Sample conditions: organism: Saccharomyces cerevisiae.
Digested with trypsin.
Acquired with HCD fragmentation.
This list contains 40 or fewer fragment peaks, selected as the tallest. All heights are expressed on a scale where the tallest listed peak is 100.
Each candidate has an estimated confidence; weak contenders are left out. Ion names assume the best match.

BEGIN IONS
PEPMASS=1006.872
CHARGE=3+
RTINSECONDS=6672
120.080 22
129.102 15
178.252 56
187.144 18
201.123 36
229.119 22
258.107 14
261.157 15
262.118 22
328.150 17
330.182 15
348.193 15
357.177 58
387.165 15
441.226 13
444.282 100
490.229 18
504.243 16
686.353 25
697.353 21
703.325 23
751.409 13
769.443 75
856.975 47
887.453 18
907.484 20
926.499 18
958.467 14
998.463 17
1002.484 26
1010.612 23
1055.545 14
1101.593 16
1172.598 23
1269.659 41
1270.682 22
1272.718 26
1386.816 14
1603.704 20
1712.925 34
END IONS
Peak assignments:
- 444.28: y_4
- 769.44: y_7
- 357.18: b_3
- 856.98: y_15++
- 201.12: a_2
- 1712.93: y_15
- 1272.72: y_11
- 686.35: b_6-H2O
- 703.33: int. PETIFD
- 1010.61: y_9
- 262.12: int. FN
- 120.08: immonium F
- 229.12: b_2
- 490.23: int. FNLD
- 328.15: int. PET
- 504.24: b_4
- 1101.59: y_19++
- 348.19: int. FLS
- 261.16: int. FL
- 330.18: int. FLS-H2O
- 129.10: y_1-H2O
- 258.11: int. EQ
First choice: VEQFLSIFNLDPETIFDLKPLDPTVK (prob. 0.90)
Modified residues: none | Elemental formula: C142H220N30O42 | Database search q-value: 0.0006 | Precursor neutral mass: 3017.594 Da